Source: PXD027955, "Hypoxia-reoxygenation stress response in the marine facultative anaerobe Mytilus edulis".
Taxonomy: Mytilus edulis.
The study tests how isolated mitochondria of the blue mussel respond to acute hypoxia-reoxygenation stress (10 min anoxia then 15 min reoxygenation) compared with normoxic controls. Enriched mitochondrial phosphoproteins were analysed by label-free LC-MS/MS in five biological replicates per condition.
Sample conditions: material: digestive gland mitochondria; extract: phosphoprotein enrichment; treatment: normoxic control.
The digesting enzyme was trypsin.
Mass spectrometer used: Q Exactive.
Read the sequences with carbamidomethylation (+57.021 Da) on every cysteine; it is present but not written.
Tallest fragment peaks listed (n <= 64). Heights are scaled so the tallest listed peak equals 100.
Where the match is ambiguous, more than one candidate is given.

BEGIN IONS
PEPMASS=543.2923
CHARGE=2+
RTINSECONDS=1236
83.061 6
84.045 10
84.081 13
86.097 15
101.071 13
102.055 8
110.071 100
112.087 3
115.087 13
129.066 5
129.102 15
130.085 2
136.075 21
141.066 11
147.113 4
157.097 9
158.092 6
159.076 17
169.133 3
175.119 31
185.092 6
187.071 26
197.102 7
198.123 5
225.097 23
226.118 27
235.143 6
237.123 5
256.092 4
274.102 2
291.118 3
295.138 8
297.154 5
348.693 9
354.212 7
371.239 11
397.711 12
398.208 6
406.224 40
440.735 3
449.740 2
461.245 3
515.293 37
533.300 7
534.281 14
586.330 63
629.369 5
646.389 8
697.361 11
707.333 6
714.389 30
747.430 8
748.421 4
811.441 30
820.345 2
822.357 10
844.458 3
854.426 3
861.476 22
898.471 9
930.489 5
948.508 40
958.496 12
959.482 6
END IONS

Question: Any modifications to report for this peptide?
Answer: No modification to report.

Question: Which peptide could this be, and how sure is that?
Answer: HSNTLASSLR (confidence 90%)

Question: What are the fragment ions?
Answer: imm. L/I (86.097) | imm. H (110.071) | imm. R-NH3 (112.087) | y1-NH3 (158.092) | y1 (175.119) | a2 (197.102) | b2 (225.097) | y5-H2O (515.293) | y5 (533.300) | prec-H2O 2+ (534.281) | y6 (646.389) | y7 (747.430) | y8-NH3 (844.458) | y8 (861.476) | y9-H2O (930.489) | y9 (948.508)

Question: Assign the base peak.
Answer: mz=110.071; ion=imm. H; description=the immonium ion of histidine

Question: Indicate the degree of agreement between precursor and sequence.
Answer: Using the theoretical m/z of 543.2885, one obtains an error of +6.9 ppm.

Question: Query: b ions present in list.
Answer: b2.

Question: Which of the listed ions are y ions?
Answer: y1, y5, y6, y7, y8 and y9.